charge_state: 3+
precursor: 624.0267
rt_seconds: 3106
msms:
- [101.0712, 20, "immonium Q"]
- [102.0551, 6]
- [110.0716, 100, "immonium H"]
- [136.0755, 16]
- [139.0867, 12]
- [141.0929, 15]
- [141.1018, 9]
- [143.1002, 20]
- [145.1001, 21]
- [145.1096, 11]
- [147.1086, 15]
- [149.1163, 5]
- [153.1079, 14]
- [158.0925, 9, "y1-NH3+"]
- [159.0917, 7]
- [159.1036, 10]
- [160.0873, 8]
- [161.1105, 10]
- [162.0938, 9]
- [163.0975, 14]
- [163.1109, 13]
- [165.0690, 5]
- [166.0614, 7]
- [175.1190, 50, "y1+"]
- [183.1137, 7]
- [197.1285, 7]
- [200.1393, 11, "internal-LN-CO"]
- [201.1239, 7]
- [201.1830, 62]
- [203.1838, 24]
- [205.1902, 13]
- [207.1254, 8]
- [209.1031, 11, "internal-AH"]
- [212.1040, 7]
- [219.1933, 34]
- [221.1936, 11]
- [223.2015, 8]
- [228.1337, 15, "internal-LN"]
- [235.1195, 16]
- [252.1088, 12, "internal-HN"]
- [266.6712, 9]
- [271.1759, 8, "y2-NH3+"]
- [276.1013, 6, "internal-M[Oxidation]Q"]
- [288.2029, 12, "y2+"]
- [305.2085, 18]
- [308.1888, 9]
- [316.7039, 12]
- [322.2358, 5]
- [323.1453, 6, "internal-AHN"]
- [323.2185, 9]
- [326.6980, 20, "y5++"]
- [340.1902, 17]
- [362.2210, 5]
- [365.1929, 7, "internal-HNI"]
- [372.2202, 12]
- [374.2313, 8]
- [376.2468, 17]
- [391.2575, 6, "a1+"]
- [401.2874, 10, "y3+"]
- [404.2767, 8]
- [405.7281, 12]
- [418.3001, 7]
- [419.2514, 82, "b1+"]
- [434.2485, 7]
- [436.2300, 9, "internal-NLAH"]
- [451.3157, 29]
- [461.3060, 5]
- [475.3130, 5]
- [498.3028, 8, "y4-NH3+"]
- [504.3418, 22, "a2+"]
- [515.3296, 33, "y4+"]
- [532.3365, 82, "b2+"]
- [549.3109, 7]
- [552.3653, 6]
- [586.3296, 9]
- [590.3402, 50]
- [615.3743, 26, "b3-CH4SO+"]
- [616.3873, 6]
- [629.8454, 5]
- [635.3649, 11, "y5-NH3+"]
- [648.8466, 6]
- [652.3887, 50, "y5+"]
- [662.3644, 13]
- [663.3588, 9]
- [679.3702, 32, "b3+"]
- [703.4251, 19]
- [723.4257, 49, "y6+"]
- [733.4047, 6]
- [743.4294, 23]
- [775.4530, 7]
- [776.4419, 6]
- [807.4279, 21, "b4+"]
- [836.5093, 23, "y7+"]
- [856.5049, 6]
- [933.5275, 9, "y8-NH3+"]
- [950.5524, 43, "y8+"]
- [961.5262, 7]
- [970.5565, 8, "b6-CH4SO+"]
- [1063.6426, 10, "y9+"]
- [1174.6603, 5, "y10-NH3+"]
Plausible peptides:
1. [iTRAQ8plex]-NLM[Oxidation]QLNLAHNILR (confident)
Elemental formula: C74[13C]7H140N25[15N]O22S; Precursor mass error: +1.1 ppm; Bond coverage: 12 of 12; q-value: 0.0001; Source protein: Prolargin (PRELP, P51888); Residues: 222-234; Precursor neutral mass: 1869.058 Da

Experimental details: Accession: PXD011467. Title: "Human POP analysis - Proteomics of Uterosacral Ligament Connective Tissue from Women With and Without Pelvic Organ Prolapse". Organism(s): Homo sapiens. Conditions of this sample: material: uterosacral ligament connective tissue. Protease used: trypsin. Mass spectrometer used: Q Exactive.